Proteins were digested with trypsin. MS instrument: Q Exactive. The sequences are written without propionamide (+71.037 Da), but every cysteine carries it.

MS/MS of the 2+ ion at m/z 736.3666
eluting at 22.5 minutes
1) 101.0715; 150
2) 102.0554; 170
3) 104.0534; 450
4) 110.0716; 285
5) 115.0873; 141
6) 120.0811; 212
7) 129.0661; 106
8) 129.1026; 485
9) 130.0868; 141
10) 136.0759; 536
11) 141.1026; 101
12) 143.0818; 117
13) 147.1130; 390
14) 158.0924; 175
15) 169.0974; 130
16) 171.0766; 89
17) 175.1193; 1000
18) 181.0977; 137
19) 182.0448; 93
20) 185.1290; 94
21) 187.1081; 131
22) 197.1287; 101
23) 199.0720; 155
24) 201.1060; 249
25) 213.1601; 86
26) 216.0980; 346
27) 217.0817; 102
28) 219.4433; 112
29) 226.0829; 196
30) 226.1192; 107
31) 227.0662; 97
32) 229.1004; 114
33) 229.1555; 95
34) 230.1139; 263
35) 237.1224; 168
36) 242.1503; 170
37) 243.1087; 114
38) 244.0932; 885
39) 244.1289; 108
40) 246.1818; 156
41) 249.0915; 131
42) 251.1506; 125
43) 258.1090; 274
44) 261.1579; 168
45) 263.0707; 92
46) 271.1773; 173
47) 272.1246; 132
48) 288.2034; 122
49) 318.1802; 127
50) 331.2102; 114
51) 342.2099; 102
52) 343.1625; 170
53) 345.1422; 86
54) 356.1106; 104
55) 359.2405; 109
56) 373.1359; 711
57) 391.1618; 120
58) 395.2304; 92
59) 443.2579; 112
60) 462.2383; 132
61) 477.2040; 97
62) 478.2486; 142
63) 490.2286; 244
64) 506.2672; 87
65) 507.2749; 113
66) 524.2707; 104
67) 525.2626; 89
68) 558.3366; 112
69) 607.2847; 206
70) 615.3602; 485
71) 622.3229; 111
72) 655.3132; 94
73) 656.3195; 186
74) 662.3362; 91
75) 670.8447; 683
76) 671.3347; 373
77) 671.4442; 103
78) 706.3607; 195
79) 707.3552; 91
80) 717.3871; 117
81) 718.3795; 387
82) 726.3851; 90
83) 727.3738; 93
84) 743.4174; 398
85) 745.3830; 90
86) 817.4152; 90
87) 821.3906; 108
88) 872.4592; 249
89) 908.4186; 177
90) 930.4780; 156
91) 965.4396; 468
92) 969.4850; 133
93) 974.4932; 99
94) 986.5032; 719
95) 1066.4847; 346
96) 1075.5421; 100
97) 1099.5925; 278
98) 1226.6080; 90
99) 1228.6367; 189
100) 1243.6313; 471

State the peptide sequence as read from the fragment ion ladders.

From precursor m/z 736.3666 and charge 2+, the neutral mass comes to 1470.719 Da.

Beginning at water plus a proton (19.018), read the y ions from the C-terminus:
y1 175.1193: +156.1015 = R
y2 288.2034: +113.0841 = L/I
y3 359.2405: +71.0371 = A
y ion 558.3366: +199.0961 = a gap consistent with A + Q
y ion 615.3602: +57.0236 = G
y ion 743.4174: +128.0572 = Q
y ion 872.4592: +129.0418 = E
y ion 986.5032: +114.0440 = N
y ion 1099.5925: +113.0893 = L/I
y ion 1228.6367: +129.0442 = E
What is left from the last y ion to MH+: 243.09 = a gap consistent with D + Q, or E + N, or G + W

b ions, from the N-terminus, starting at a proton (1.007):
b2 244.0932: +243.0859 = a gap consistent with D + Q, or E + N, or G + W
b3 373.1359: +129.0427 = E

Putting the steps together: [243.0859]ELNEQG[199.0961]ALR. This is not a full sequence. Each L may be isoleucine.

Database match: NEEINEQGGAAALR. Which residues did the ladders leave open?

NE accounts for the 243.0859 gap (calc. 243.086).
GAA accounts for the 199.0961 gap (calc. 199.096).
Calculated mass 1470.706 Da; observed 1470.719 Da.

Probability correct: 0.90
Fragment ions: [(101.0715, "Imm-Q"), (102.0554, "Imm-E"), (158.0924, "y1-NH3"), (175.1193, "y1"), (216.0980, "a2"), (226.0829, "b2-H2O"), (227.0662, "b2-NH3"), (243.1087, "internal-QGG"), (244.0932, "b2"), (271.1773, "y2-NH3"), (288.2034, "y2"), (345.1422, "a3"), (356.1106, "b3-NH3"), (359.2405, "y3"), (373.1359, "b3"), (558.3366, "y6"), (615.3602, "y7"), (726.3851, "y8-NH3"), (743.4174, "y8"), (872.4592, "y9"), (969.4850, "y10-NH3"), (986.5032, "y10"), (1099.5925, "y11"), (1228.6367, "y12")]